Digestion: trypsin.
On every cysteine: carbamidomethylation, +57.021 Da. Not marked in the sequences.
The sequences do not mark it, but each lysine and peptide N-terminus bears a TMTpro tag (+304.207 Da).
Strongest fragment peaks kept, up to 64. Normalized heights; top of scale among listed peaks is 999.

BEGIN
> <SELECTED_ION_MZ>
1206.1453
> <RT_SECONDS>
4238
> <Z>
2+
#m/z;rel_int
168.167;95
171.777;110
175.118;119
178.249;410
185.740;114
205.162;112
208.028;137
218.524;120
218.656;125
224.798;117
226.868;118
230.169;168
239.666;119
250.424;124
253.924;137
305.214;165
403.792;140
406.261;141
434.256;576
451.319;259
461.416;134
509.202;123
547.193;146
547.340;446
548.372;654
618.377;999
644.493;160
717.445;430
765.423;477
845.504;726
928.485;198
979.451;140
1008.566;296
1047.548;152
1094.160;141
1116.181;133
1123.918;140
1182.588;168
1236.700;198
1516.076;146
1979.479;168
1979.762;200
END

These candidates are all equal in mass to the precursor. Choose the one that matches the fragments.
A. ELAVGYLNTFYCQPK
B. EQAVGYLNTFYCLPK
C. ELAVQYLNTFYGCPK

Final answer: C, ELAVQYLNTFYGCPK.

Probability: 99%
Interpreted peaks: 451.319 y(1) | 548.372 y(2) | 765.423 y(4) | 928.485 y(5) | 434.256 b(1) | 547.340 b(2) | 618.377 b(3) | 717.445 b(4) | 845.504 b(5) | 1008.566 b(6) | 406.261 a(1) | 305.214 whole tag